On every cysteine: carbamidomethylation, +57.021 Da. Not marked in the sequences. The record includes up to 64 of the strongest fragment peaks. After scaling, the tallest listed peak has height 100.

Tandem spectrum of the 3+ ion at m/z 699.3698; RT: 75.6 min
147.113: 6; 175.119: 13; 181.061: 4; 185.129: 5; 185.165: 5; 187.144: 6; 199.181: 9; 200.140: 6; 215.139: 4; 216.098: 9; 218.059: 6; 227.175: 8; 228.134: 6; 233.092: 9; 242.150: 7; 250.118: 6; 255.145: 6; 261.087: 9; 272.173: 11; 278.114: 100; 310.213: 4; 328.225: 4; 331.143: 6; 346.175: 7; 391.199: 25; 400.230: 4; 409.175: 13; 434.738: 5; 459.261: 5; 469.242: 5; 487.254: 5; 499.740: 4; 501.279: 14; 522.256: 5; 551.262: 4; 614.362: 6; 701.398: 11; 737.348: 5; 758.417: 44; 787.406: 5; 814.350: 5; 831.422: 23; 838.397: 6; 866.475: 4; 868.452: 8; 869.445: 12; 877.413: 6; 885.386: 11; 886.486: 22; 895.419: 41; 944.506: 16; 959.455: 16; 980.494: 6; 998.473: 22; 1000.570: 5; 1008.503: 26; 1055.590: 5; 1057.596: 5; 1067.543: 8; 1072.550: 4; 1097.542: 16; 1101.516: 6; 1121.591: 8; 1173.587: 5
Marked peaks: y(7) = 758.417, b(9) = 998.473, b(10) = 1097.542, y(4) = 501.279, y(1) = 175.119, y(8)-NH3 = 869.445, b(8) = 885.386, y(6) = 701.398, y(2) = 272.173, b(2) = 216.098, y(2)-NH3 = 255.145, y(5) = 614.362, y(8)-H2O²⁺ = 434.738, b(7) = 814.350, y(3) = 400.230, b(9)²⁺ = 499.740
First choice: SQCISHTALVLQGSLTQPR (firm)
Modifications: only the fixed ones; Formula: C88H150N28O29S; Theoretical neutral mass: 2095.0844 Da; Error: +1.5 ppm; Intensity explained: 28%; Bond coverage: 12 of 18; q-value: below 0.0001; Precursor neutral mass: 2095.088 Da

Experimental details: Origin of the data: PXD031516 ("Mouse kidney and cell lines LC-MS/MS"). Species: Mus musculus. Tissue lysed, protein reduced/alkylated, digested (Trypsin/Lys-C on S-traps or LysN in urea), MCX/C18 cleanup; nanoLC C18 on Q Exactive Plus (top10 DDA) or EvoSep One with Orbitrap Fusion (DIA, 16 m/z windows). Experimental condition: genotype: wild type. The digestion used trypsin. The peptide ions were fragmented by HCD.